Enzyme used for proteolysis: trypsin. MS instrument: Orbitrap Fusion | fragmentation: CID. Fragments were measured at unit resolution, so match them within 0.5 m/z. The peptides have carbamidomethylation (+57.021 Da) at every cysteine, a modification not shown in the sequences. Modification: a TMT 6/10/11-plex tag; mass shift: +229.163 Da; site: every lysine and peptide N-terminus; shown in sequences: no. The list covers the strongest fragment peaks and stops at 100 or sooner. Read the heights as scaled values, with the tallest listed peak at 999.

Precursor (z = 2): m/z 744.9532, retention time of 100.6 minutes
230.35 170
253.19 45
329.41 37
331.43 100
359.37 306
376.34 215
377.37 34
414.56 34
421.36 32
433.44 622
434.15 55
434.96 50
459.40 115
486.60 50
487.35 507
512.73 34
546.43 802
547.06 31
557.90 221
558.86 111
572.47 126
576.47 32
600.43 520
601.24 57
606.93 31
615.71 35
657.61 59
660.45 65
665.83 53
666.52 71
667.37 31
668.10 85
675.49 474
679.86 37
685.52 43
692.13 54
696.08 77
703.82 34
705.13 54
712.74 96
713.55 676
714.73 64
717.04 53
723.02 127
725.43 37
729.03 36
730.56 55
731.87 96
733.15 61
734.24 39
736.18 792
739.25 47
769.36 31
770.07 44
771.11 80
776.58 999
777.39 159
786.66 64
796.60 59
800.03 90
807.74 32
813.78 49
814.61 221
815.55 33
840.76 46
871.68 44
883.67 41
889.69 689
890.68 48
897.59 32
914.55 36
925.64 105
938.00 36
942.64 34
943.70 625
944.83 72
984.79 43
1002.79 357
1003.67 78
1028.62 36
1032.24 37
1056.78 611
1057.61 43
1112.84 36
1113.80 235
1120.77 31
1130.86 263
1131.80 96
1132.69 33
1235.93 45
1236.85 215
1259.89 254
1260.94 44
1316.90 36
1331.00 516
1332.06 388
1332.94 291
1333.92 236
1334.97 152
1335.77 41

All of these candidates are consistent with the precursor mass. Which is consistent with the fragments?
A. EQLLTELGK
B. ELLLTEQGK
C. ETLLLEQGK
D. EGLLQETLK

Answer: A, EQLLTELGK.

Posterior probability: 0.99
Marked peaks: 331.43 = a1, 359.37 = b1, 376.34 = y1, 377.37 = y1 13C, 433.44 = y2, 459.40 = a2, 487.35 = b2, 546.43 = y3, 572.47 = a3, 600.43 = b3, 601.24 = b3 13C, 657.61 = y4-H2O, 675.49 = y4, 685.52 = a4, 713.55 = b4, 714.73 = b4 13C, 736.18 = p-H2O++, 776.58 = y5, 777.39 = y5 13C, 786.66 = a5, 796.60 = b5-H2O, 814.61 = b5, 815.55 = b5 13C, 871.68 = y6-H2O, 889.69 = y6, 890.68 = y6 13C, 925.64 = b6-H2O, 943.70 = b6, 944.83 = b6 13C, 984.79 = y7-H2O, 1002.79 = y7, 1003.67 = y7 13C, 1056.78 = b7, 1057.61 = b7 13C, 1112.84 = y8-H2O, 1113.80 = b8, 1130.86 = y8, 1131.80 = y8 13C